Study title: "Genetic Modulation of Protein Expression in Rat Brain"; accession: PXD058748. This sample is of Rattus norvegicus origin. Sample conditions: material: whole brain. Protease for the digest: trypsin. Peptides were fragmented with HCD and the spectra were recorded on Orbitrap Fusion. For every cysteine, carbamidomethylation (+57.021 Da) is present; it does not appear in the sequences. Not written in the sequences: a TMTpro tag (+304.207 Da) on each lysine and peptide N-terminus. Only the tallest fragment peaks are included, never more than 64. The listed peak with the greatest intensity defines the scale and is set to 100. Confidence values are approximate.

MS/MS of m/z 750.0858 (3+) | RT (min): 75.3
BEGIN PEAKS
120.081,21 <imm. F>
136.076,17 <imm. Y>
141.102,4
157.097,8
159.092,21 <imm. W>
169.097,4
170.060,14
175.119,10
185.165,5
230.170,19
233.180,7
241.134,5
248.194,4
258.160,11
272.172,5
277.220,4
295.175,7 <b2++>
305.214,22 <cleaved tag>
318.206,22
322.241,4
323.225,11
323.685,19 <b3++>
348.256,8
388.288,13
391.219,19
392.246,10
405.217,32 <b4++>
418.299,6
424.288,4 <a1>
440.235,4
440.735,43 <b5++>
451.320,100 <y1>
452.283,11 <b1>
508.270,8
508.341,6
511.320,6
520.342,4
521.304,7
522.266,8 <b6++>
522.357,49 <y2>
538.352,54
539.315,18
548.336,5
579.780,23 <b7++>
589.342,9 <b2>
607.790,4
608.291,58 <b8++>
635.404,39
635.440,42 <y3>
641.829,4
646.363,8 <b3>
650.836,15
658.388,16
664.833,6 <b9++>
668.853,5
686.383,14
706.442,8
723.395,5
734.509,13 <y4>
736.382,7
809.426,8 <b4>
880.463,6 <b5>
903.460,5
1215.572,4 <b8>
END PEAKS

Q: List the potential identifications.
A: FHGYAYDGIWVIAK 99%

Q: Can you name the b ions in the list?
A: b1, b2, b3, b4, b5, b6, b7, b8 and b9.

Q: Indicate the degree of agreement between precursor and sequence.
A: Calculated m/z 750.0852 implies an error of +0.8 ppm.

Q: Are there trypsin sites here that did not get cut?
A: No missed cleavages.